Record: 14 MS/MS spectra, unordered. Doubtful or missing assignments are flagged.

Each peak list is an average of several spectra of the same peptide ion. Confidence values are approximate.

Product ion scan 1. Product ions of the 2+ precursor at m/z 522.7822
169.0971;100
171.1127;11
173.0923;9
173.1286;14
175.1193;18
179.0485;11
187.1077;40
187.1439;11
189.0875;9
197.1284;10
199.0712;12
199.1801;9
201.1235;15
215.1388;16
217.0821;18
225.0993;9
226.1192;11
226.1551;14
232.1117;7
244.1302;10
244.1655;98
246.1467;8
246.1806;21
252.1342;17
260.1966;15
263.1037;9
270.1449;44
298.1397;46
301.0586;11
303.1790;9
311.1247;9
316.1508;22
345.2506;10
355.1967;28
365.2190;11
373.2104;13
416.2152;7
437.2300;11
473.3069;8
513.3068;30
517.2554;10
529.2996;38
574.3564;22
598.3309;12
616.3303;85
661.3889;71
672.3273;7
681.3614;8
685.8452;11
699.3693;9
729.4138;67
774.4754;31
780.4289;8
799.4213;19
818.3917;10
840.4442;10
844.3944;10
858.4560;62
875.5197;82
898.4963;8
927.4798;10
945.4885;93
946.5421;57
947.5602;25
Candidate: VSELSGVEPK - 0.99
Modifications: none
Formula: C45H77N11O17
Matched intensity: 53%
Cleavages seen: 7 of 9
Protein: Alanine--tRNA ligase (alaS, P00957)
Location: 775-784
Fragment ions:
244.1655 → y2
373.2104 → y3
529.2996 → y5
616.3303 → y6
729.4138 → y7
858.4560 → y8
945.4885 → y9
187.1077 → b2
316.1508 → b3
226.1551 → y2-H2O
355.1967 → y3-H2O
840.4442 → y8-H2O
927.4798 → y9-H2O
169.0971 → b2-H2O
298.1397 → b3-H2O
173.1286 → internal LS-CO
189.0875 → internal SE-CO
199.0712 → internal SE-H2O
201.1235 → internal LS
217.0821 → internal SE
226.1192 → internal SGV-H2O
244.1302 → internal SGV

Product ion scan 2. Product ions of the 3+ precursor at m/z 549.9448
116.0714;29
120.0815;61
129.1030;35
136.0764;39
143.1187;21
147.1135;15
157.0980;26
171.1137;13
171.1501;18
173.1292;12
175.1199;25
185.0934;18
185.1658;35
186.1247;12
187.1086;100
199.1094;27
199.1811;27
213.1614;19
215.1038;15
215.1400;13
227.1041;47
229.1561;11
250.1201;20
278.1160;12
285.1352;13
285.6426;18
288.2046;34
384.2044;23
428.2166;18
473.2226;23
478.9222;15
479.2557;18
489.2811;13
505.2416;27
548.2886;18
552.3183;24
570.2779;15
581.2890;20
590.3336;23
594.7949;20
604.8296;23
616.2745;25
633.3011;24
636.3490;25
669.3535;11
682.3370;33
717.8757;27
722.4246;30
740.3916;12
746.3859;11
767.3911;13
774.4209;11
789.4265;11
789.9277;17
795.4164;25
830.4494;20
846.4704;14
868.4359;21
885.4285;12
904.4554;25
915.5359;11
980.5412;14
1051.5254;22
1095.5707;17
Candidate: VASYYPVTMFSQVR - 0.90
Modifications: none
Formula: C76H114N18O21S
Matched intensity: 16%
Cleavages seen: 6 of 13
Protein: D-alanyl-D-alanine carboxypeptidase DacB (dacB, P24228)
Location: 192-205
Fragment ions:
175.1199 → y1
489.2811 → y4
636.3490 → y5
767.3911 → y6
868.4359 → y7
171.1137 → b2
143.1187 → a2
120.0815 → imm. F
136.0764 → imm. Y

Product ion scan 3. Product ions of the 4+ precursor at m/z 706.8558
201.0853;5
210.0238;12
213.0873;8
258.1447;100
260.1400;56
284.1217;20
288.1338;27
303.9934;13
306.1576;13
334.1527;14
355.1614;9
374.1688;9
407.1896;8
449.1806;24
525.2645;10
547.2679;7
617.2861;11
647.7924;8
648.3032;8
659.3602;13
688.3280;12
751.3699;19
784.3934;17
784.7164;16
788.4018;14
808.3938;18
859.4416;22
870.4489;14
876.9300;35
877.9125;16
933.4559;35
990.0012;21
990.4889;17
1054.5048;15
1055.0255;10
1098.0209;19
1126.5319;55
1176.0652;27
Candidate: TWSVVGSEIIHDREEQVAEIWNAR - 0.99
Modifications: none
Formula: C124H190N36O40
Matched intensity: 57%
Cleavages seen: 12 of 23
Protein: LPS-assembly protein LptD (lptD, P31554)
Location: 179-202
Fragment ions:
659.3602 → y5
788.4018 → y6
859.4416 → y7
808.3938 → y13++
876.9300 → y14++
933.4559 → y15++
990.0012 → y16++
1054.5048 → y17++
1098.0209 → y18++
1126.5319 → y19++
751.3699 → y19+++
1176.0652 → y20++
784.3934 → y20+++
288.1338 → b2
260.1400 → a2
201.0853 → internal AE
784.7164 → y20+++ iso1
990.4889 → y16++ iso1

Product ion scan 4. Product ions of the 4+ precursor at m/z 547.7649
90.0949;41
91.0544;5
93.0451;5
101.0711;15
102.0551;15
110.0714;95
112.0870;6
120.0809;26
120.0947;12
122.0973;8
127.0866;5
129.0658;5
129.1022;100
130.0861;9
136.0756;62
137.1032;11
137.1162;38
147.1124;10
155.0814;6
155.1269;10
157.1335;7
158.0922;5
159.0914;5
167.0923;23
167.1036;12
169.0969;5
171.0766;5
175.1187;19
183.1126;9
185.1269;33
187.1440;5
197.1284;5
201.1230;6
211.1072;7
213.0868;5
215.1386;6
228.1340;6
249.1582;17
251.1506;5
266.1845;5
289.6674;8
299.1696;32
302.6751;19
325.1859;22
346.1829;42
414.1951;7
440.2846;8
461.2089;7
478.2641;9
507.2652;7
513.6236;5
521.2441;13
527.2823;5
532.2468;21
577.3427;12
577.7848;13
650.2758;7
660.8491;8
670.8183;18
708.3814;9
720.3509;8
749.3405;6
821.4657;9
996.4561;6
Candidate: VKYNEDVGELHRTDAN[Deamidated]GNR - 0.90
Modifications: deamidation on N16
Formula: C90H142N30O34
Matched intensity: 34%
Cleavages seen: 8 of 18
Protein: Tellurite methyltransferase (tehB, P25397)
Location: 166-184
Fragment ions:
175.1187 → y1
346.1829 → y3
461.2089 → y4
532.2468 → y5
521.2441 → y9++
577.7848 → y10++
670.8183 → y12++
720.3509 → y13++
749.3405 → b6
158.0922 → y1-NH3
102.0551 → imm. E
110.0714 → imm. H
112.0870 → imm. R-NH3
136.0756 → imm. Y

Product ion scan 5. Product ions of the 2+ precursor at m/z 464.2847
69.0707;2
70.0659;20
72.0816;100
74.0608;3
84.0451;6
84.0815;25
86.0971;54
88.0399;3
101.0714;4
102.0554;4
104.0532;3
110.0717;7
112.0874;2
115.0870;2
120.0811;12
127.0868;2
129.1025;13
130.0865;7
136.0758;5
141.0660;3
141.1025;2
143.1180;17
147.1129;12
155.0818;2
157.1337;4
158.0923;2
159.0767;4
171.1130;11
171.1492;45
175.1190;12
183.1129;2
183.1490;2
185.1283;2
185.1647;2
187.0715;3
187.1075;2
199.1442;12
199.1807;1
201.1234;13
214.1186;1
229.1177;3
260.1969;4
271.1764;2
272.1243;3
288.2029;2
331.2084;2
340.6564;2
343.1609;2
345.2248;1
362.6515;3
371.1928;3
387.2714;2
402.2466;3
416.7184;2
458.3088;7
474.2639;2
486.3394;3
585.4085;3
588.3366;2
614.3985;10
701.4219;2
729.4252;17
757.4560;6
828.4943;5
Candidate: VAGDVVVIR - 0.99
Modifications: none
Formula: C41H74N12O12
Matched intensity: 56%
Cleavages seen: 7 of 8
Protein: Dihydroxy-acid dehydratase (ilvD, P05791)
Location: 471-479
Fragment ions:
175.1190 → y1
288.2029 → y2
387.2714 → y3
486.3394 → y4
585.4085 → y5
757.4560 → y7
828.4943 → y8
171.1130 → b2
343.1609 → b4
158.0923 → y1-NH3
271.1764 → y2-NH3
143.1180 → a2
171.1492 → internal VV-CO
199.1442 → internal VV
272.1243 → internal GDV
371.1928 → internal GDVV
72.0816 → imm. V
86.0971 → imm. L/I
88.0399 → imm. D
112.0874 → imm. R-NH3

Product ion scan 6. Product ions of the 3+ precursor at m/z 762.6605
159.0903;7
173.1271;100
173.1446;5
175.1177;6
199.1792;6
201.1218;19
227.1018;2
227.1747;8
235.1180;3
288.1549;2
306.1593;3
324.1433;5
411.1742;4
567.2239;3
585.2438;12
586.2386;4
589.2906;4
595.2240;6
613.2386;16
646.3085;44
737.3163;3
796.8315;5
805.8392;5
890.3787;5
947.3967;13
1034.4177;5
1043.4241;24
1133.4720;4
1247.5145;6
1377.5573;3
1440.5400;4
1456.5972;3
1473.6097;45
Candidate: TVSN[Deamidated]SWHPENWGEDGPWMR - 0.99
Modifications: deamidation on N4
Formula: C101H136N28O32S
Matched intensity: 82%
Cleavages seen: 12 of 18
Protein: Phosphoribosylformylglycinamidine synthase (purL, P15254)
Location: 1267-1285
Fragment ions:
175.1177 → y1
306.1593 → y2
589.2906 → y4
646.3085 → y5
890.3787 → y7
947.3967 → y8
1133.4720 → y9
1247.5145 → y10
1473.6097 → y12
737.3163 → y12++
805.8392 → y13++
1043.4241 → y17++
201.1218 → b2
288.1549 → b3
1456.5972 → y12-NH3
796.8315 → y13-H2O++
1034.4177 → y17-H2O++
173.1271 → a2
227.1018 → internal PE
235.1180 → internal HP
324.1433 → internal WH
411.1742 → internal SWH
159.0903 → imm. W

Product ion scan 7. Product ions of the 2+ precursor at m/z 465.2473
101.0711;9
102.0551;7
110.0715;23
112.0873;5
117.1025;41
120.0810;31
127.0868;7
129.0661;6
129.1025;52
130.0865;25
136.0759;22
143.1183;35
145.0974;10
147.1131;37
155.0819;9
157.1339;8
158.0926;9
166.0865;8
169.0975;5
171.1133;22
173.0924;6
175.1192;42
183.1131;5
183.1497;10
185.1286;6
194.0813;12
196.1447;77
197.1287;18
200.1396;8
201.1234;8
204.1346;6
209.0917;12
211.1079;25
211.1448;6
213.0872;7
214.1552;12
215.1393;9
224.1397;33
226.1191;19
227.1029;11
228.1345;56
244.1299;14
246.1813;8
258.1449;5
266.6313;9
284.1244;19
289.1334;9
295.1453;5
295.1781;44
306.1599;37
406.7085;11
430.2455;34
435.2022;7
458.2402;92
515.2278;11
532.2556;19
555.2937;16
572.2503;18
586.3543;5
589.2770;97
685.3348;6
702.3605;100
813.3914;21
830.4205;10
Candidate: VQIGPEMR - 0.99
Modifications: none
Formula: C39H68N12O12S
Matched intensity: 40%
Cleavages seen: 7 of 7
Protein: Cation efflux system protein CusA (cusA, P38054)
Location: 265-272
Fragment ions:
175.1192 → y1
306.1599 → y2
435.2022 → y3
532.2556 → y4
266.6313 → y4++
589.2770 → y5
295.1453 → y5++
702.3605 → y6
830.4205 → y7
228.1345 → b2
158.0926 → y1-NH3
289.1334 → y2-NH3
515.2278 → y4-NH3
572.2503 → y5-NH3
685.3348 → y6-NH3
813.3914 → y7-NH3
406.7085 → y7-H2O++
211.1079 → b2-NH3
200.1396 → a2
284.1244 → internal GPE
101.0711 → imm. Q
102.0551 → imm. E
112.0873 → imm. R-NH3

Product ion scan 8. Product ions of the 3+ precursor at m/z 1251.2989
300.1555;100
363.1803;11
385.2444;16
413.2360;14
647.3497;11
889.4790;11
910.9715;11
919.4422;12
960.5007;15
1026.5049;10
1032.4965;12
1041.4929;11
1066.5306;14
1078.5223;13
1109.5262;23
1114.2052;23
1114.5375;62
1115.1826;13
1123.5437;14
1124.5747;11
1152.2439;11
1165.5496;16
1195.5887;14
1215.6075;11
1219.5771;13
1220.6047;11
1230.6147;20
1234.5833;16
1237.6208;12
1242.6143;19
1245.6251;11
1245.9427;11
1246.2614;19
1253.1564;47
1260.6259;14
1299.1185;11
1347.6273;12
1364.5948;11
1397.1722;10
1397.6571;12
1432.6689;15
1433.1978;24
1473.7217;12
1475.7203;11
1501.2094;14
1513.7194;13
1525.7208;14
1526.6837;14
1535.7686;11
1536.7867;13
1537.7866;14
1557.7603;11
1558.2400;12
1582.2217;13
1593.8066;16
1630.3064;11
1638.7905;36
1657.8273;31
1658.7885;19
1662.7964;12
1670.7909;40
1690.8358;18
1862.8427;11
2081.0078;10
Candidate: VAEIPELHAVSKFIHFAC[Carbamidomethyl]TSEDINN[Deamidated]LSHALM[Oxidation]LK - 0.35 or VAEIPELHAVSKFIHFAC[Carbamidomethyl]TSEDIN[Deamidated]NLSHALM[Oxidation]LK - 0.25
Fragment ions (top candidate):
1862.8427 → y16
2081.0078 → y18
1109.5262 → y19++
300.1555 → b3
413.2360 → b4
889.4790 → b8
960.5007 → b9
1026.5049 → y9-NH3
1537.7866 → y14-CH4SO
1032.4965 → y18-NH3++
1230.6147 → y21-H2O++
385.2444 → a4
1245.6251 → precursor-NH3+++
647.3497 → internal PELHAV
1245.9427 → precursor-NH3+++ iso1
1246.2614 → precursor-NH3+++ iso2

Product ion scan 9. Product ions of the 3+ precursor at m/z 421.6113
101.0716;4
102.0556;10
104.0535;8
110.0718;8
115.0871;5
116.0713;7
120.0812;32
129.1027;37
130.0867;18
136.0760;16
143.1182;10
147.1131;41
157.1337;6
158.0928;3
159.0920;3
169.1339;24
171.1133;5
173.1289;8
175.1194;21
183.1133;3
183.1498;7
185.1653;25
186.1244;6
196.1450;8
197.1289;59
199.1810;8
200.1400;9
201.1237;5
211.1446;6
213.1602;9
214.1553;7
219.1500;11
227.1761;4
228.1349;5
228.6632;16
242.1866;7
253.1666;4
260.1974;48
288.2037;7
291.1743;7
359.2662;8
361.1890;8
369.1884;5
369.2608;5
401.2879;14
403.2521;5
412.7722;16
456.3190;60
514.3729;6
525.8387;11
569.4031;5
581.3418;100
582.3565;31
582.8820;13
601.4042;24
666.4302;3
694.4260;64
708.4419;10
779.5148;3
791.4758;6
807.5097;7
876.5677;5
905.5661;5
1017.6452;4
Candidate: VIRPDILPVIK - 0.99
Modifications: none
Formula: C60H107N15O14
Matched intensity: 62%
Cleavages seen: 8 of 10
Protein: Probable protein kinase UbiB (ubiB, P0A6A0)
Location: 154-164
Fragment ions:
147.1131 → y1
260.1974 → y2
359.2662 → y3
456.3190 → y4
228.6632 → y4++
569.4031 → y5
525.8387 → y9++
213.1602 → b2
369.2608 → b3
581.3418 → b5
291.1743 → b5++
694.4260 → b6
807.5097 → b7
129.1027 → y1-H2O
130.0867 → y1-NH3
242.1866 → y2-H2O
185.1653 → a2
666.4302 → a6
779.5148 → a7
169.1339 → internal PV-CO
183.1498 → internal LP-CO
197.1289 → internal PV
199.1810 → internal IL-CO
211.1446 → internal LP
227.1761 → internal IL
369.1884 → internal RPD

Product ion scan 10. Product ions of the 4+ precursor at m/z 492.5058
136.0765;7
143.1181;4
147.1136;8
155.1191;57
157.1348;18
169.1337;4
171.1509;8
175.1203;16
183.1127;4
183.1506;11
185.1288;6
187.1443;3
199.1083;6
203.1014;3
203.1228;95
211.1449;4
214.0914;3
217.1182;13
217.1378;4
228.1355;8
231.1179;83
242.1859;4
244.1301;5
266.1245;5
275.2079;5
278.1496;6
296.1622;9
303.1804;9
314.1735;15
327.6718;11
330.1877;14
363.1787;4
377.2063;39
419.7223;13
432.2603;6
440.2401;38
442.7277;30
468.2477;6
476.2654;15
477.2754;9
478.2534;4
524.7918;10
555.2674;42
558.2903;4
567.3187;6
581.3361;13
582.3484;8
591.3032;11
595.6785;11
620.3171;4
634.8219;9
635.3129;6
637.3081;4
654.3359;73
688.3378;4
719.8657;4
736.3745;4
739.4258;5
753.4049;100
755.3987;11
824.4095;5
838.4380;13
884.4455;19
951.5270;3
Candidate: VMLNAGLSPEHEEKLGSR - 0.90
Modifications: none
Formula: C83H139N25O28S
Matched intensity: 29%
Cleavages seen: 8 of 17
Protein: Phosphoenolpyruvate-dependent phosphotransferase system (ptsP, P37177)
Location: 437-454
Fragment ions:
175.1203 → y1
432.2603 → y4
478.2534 → y8++
591.3032 → y10++
634.8219 → y11++
719.8657 → y13++
755.3987 → y14++
231.1179 → b2
440.2401 → b4-H2O
203.1228 → a2
635.3129 → y11++ iso1

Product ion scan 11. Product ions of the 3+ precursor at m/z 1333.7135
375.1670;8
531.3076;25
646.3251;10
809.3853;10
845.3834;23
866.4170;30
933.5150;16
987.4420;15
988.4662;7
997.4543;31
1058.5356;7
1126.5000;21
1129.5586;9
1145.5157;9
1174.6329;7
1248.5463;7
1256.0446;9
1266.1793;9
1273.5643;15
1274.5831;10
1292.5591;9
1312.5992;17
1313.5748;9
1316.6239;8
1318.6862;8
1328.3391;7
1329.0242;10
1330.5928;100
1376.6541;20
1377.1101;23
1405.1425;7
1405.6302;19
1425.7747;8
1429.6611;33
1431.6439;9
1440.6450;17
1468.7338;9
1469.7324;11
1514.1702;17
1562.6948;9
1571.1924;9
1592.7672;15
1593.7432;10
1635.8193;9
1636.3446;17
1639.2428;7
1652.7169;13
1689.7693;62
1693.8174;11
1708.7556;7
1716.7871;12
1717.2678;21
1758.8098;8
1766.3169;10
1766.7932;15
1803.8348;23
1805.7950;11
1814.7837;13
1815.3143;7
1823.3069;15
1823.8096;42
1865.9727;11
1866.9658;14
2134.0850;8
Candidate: VINDKGENGWLEIPIDQLVPGDIIKLAAGDMIPADLR - 0.60
Fragment ions:
1058.5356 → y10
1129.5586 → y11
1865.9727 → y18
933.5150 → y18++
1266.1793 → y24++
1468.7338 → b13
2134.0850 → b19
1469.7324 → b13 iso1
1866.9658 → y18 iso1

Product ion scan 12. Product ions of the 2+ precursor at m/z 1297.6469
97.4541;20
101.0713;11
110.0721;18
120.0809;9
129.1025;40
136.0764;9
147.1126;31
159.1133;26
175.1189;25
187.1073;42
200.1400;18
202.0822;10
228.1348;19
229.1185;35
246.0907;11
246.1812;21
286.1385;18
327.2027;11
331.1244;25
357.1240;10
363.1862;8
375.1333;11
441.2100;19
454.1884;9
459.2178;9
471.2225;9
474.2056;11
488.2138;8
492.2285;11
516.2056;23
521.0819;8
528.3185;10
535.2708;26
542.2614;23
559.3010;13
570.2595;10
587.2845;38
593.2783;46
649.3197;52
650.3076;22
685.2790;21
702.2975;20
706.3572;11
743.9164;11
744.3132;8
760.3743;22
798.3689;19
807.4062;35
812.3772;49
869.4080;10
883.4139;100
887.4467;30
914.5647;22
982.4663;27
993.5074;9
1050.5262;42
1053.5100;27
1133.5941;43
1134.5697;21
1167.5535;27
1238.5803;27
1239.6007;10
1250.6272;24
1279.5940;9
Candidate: VEMNLVTSQ[Deamidated]GVGQSIGSVTITETDK - 0.45 or VEMN[Deamidated]LVTSQGVGQSIGSVTITETDK - 0.30 or VEMNLVTSQGVGQ[Deamidated]SIGSVTITETDK - 0.25
Protein: Superoxide dismutase [Cu-Zn] (sodC, P0AGD1)
Location: 24-48
Fragment ions (top candidate):
147.1126 → y1
363.1862 → y3
492.2285 → y4
593.2783 → y5
706.3572 → y6
807.4062 → y7
993.5074 → y9
1050.5262 → y10
229.1185 → b2
474.2056 → b4
587.2845 → b5
129.1025 → y1-H2O
1239.6007 → y24-NH3++
570.2595 → b5-NH3
286.1385 → internal Q[Deamidated]GV
327.2027 → internal NLV
357.1240 → internal EMN-H2O
375.1333 → internal EMN
488.2138 → internal EMNL
101.0713 → imm. Q

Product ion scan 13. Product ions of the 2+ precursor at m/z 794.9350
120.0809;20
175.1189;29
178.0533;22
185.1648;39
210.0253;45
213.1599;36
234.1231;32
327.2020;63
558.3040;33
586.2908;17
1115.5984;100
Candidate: VLNFPQSNLC[Carbamidomethyl]LKR - 0.90
Modifications: carbamidomethylation on C10
Formula: C70H117N21O19S
Matched intensity: 74%
Cleavages seen: 4 of 12
Protein: Phytase AppA (appA, P07102)
Location: 191-203
Fragment ions:
175.1189 → y1
1115.5984 → y9
558.3040 → y9++
213.1599 → b2
327.2020 → b3
185.1648 → a2
120.0809 → imm. F

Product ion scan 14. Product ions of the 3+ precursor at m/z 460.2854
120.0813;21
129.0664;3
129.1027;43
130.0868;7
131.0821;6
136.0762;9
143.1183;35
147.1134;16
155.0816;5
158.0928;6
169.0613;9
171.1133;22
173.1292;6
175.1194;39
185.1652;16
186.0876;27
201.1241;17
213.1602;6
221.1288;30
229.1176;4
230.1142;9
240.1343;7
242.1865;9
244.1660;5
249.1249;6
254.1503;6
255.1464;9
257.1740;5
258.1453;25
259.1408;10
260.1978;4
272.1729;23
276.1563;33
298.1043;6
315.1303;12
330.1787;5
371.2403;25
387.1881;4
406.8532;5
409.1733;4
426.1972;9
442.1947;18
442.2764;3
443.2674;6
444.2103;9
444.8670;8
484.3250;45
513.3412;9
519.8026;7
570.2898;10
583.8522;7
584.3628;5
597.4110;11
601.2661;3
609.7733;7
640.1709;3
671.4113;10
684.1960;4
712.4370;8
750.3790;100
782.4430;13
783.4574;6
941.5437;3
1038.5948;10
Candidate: VLKPGTADILVPR - 0.99
Modifications: none
Formula: C63H111N17O17
Matched intensity: 31%
Cleavages seen: 9 of 12
Protein: DNA-directed RNA polymerase subunit beta' (rpoC, P0A8T7)
Location: 848-860
Fragment ions:
175.1194 → y1
272.1729 → y2
371.2403 → y3
484.3250 → y4
597.4110 → y5
712.4370 → y6
941.5437 → y9
1038.5948 → y10
519.8026 → y10++
583.8522 → y11++
213.1602 → b2
782.4430 → b8
158.0928 → y1-NH3
255.1464 → y2-NH3
185.1652 → a2
230.1142 → internal GTA
442.1947 → internal PGTAD
584.3628 → y11++ iso1
783.4574 → b8 iso1

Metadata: This one is from Escherichia coli. Fragmentation = HCD.